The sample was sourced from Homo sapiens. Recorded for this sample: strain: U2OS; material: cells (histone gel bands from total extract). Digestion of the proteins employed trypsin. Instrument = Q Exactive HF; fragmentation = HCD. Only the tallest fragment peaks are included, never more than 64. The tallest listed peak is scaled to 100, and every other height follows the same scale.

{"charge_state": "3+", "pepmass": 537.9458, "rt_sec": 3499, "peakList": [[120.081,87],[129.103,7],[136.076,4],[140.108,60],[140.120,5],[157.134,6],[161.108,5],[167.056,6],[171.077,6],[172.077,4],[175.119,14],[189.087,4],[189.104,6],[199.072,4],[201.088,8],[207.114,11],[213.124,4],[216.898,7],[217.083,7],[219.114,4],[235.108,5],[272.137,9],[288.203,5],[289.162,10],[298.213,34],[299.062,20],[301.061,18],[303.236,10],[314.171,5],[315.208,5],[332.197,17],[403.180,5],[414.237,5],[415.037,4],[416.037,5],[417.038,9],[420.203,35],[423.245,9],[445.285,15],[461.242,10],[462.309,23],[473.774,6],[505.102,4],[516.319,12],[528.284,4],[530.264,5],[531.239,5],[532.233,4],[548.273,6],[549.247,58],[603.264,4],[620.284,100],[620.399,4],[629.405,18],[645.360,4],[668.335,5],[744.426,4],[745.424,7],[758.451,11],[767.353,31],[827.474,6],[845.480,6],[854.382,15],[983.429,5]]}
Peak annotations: 120.081 immonium F, 175.119 y1, 189.087 internal-ES-CO, 199.072 internal-ES-H2O, 201.088 internal-AE, 207.114 internal-SF-CO, 217.083 internal-ES, 219.114 internal-FA, 235.108 internal-SF, 272.137 y2-NH3, 289.162 y2, 298.213 b2, 314.171 internal-K(prop)E, 315.208 b4++, 332.197 internal-K(prop)F, 403.180 y3-NH3, 414.237 b6-H2O++, 420.203 y3, 423.245 b6++, 445.285 b3, 461.242 internal-FK(prop)E, 516.319 internal-K(prop)FK(prop), 531.239 y4-H2O, 548.273 internal-FK(prop)ES, 549.247 y4, 603.264 y5-NH3, 620.284 y5, 629.405 b4, 645.360 internal-K(prop)FK(prop)E, 758.451 b5, 767.353 y6, 827.474 b6-H2O, 845.480 b6, 854.382 y7, 983.429 y8
Call: IK(prop)FK(prop)ESFAEMNR (leaning, 80%)